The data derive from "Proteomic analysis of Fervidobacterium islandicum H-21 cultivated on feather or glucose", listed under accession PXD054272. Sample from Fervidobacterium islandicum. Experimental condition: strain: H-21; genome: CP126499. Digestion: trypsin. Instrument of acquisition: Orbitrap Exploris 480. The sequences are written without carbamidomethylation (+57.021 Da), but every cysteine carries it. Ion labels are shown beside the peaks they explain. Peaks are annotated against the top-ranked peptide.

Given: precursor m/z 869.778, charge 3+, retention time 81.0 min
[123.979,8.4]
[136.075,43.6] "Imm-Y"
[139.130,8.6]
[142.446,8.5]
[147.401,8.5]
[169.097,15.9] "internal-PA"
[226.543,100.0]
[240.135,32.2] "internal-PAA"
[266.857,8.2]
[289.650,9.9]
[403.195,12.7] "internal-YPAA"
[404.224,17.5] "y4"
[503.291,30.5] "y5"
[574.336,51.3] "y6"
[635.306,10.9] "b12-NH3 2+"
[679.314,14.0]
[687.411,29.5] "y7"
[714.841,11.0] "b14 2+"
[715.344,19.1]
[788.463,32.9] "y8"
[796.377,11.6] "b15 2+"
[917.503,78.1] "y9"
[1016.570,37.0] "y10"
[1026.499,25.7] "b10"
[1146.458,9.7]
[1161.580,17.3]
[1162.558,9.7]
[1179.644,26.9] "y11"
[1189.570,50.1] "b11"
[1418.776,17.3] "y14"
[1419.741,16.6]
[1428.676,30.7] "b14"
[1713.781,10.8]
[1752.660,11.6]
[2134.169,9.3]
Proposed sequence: AGNENRPSLSYPAAYVETIAVGATR
Confidence: fairly confident, 90%
Calculated monoisotopic mass: 2606.3089 Da | Termini: one end was not made by the enzyme | Order taken from the database: A1-S10, P12-A14, G22-R25